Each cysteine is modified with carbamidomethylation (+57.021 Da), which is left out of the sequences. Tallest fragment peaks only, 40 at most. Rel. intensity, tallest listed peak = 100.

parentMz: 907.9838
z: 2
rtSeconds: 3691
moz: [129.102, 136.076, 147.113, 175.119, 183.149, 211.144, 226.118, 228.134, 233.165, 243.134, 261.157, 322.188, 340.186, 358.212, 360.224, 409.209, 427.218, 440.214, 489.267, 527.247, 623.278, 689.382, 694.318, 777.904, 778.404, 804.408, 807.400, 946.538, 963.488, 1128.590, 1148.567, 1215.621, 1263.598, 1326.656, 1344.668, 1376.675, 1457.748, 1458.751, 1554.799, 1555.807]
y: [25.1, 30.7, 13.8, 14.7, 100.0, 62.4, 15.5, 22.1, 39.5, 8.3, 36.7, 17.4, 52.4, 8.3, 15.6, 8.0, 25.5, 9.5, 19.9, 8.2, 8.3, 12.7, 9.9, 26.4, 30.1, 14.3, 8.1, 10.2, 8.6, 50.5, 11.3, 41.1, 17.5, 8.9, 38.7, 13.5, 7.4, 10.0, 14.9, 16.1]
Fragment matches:
m/z 147.113: y1
m/z 360.224: y3
m/z 489.267: y4
m/z 689.382: y6
m/z 804.408: y7
m/z 1128.590: y10
m/z 1215.621: y11
m/z 1344.668: y12
m/z 1457.748: y13
m/z 777.904: y14 2+
m/z 261.157: b2
m/z 358.212: b3
m/z 1554.799: b14
m/z 129.102: y1-H2O
m/z 1326.656: y12-H2O
m/z 233.165: a2
m/z 340.186: int(PIE)
m/z 427.218: int(PIES)
m/z 440.214: int(PNID)
m/z 527.247: int(PNIDS)
m/z 778.404: y14 2+ M+1
m/z 1458.751: y13 M+1
m/z 1555.807: b14 M+1
Peptide: IFPIESPNIDSIEVNK, probability 0.99
PTMs: none
Elemental formula: C82H131N19O27
Theoretical neutral mass: 1813.9462 Da
Mass error: +3.8 ppm
Matched intensity: 59%
Cleavages seen: 11 of 15
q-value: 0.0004
Measured neutral mass: 1813.953 Da

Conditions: The protease here was trypsin. Instrument | Q Exactive HF.